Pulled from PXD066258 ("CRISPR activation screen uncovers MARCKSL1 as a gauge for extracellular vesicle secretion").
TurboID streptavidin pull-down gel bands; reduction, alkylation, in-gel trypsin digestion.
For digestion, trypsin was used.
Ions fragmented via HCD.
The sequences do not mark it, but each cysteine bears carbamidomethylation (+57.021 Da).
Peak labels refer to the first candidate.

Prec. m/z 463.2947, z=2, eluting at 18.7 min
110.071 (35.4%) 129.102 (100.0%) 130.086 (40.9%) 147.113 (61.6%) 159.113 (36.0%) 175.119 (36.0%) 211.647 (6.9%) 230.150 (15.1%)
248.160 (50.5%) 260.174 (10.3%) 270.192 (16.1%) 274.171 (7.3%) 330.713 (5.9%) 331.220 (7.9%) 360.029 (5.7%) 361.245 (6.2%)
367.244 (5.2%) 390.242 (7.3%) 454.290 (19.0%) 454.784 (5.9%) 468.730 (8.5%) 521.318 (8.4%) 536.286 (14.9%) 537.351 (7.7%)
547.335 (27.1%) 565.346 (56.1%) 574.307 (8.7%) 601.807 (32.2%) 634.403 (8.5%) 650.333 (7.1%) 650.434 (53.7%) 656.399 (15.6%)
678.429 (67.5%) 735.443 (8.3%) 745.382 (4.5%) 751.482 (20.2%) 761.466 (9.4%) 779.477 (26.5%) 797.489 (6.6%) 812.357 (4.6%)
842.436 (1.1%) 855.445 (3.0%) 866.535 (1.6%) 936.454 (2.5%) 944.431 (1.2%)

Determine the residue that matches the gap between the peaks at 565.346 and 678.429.
The observed gap, 113.083, agrees with the residue mass of leucine or isoleucine (L/I), 113.084.

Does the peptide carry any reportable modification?
No modifications to list.

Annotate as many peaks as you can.
y1 147.113; y2 248.160; y3 361.245; y6 656.399; b2 270.192; b3 367.244; b5 565.346; b6 678.429; b7 779.477; b7++ 390.242; y1-H2O 129.102; y1-NH3 130.086; y2-H2O 230.150; b5-H2O 547.335; b5-H2O++ 274.171; b6-H2O++ 330.713; b7-H2O 761.466; a5 537.351; a6 650.434; a7 751.482; precursor-H2O++ 454.290; precursor-NH3++ 454.784

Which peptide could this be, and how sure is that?
RLPPTLTK
Confidence: 0.99

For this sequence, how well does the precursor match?
That is an error of -0.9 ppm, since the calculated m/z is 463.2951.

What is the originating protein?
Regulator of nonsense transcripts 3B (UPF3B, Q9BZI7), residues 57 to 64.

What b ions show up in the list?
b2, b3, b5, b6 and b7.

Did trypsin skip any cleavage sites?
Count: 1. Location: after R1.